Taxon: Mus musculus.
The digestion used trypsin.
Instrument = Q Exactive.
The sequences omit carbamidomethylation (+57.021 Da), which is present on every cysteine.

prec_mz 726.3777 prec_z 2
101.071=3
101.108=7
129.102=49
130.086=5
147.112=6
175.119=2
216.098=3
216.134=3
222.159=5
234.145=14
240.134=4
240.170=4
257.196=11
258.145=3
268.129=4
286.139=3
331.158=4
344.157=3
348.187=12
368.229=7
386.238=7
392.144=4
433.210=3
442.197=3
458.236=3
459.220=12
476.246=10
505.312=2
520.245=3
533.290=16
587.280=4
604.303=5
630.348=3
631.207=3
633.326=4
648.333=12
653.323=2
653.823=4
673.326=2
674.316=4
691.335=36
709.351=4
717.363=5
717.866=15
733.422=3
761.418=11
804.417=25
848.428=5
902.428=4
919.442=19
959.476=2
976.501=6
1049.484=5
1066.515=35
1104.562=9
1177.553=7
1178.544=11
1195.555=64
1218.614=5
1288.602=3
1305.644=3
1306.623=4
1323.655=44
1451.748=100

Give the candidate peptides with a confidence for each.
KKEFDISQQNSK, probability 99%

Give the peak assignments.
101.071 [Q immonium] | 101.108 [a1] | 129.102 [y1-H2O] | 130.086 [y1-NH3] | 147.112 [y1] | 216.098 [internal-SQ] | 216.134 [y2-H2O] | 234.145 [y2] | 240.134 [internal-KE-H2O] | 240.170 [b2-NH3] | 257.196 [b2] | 258.145 [internal-KE] | 331.158 [y3-NH3] | 344.157 [internal-SQQ] | 348.187 [y3] | 368.229 [b3-H2O] | 386.238 [b3] | 392.144 [internal-EFD] | 458.236 [y4-H2O] | 459.220 [y4-NH3] | 476.246 [y4] | 587.280 [y5-NH3] | 604.303 [y5] | 648.333 [b5] | 653.323 [b11++] | 653.823 [y11-NH3++] | 673.326 [y6-H2O] | 674.316 [y6-NH3] | 691.335 [y6] | 717.363 [parent-H2O++] | 717.866 [parent-NH3++] | 733.422 [a6] | 761.418 [b6] | 804.417 [y7] | 902.428 [y8-NH3] | 919.442 [y8] | 959.476 [b8-NH3] | 976.501 [b8] | 1049.484 [y9-NH3] | 1066.515 [y9] | 1104.562 [b9] | 1177.553 [y10-H2O] | 1195.555 [y10] | 1218.614 [b10] | 1288.602 [b11-NH3] | 1305.644 [b11] | 1306.623 [y11-NH3] | 1323.655 [y11] | 1451.748 [parent]

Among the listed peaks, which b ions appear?
b2, b3, b5, b6, b8, b9, b10 and b11.

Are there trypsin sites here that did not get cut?
Total missed: 2 (after K1 and K2).

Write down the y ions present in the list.
y1, y2, y3, y4, y5, y6, y7, y8, y9, y10 and y11.

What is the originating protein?
Myosin-6 (Myh6, Q02566), residues 1084 to 1095.